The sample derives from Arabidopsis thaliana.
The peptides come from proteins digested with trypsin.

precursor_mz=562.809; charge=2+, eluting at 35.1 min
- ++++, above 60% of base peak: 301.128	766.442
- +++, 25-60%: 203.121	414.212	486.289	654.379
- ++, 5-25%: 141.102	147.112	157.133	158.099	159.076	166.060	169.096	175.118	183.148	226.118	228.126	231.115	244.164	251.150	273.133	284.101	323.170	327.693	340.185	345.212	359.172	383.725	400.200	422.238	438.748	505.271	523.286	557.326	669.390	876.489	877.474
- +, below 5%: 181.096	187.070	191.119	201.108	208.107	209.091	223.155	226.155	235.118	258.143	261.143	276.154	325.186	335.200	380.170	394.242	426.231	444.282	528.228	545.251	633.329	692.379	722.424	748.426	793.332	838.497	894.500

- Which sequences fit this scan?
    MVQPPQVTPK - 0.99

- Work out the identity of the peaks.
  147.11 -> y1 | 244.16 -> y2 | 345.21 -> y3 | 444.28 -> y4 | 669.39 -> y6 | 335.20 -> y6^2+ | 766.44 -> y7 | 383.73 -> y7^2+ | 894.50 -> y8 | 231.12 -> b2 | 359.17 -> b3 | 226.16 -> y2-H2O | 748.43 -> y7-H2O | 876.49 -> y8-H2O | 877.47 -> y8-NH3 | 438.75 -> y8-H2O^2+ | 203.12 -> a2 | 323.17 -> int. QPP | 325.19 -> int. VQP | 422.24 -> int. VQPP | 426.23 -> int. PQVT | 523.29 -> int. PPQVT

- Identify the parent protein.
  ESP1 (AXX17_At1g68120, A0A178W8Y4), residues 65 to 74 (other genes whose proteins hold it: 3).

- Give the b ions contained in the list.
  b2 and b3.

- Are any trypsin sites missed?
  No.

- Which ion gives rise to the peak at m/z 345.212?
  Peak m/z 345.212 -> y3: the last 3 residues (TPK), charge 1+.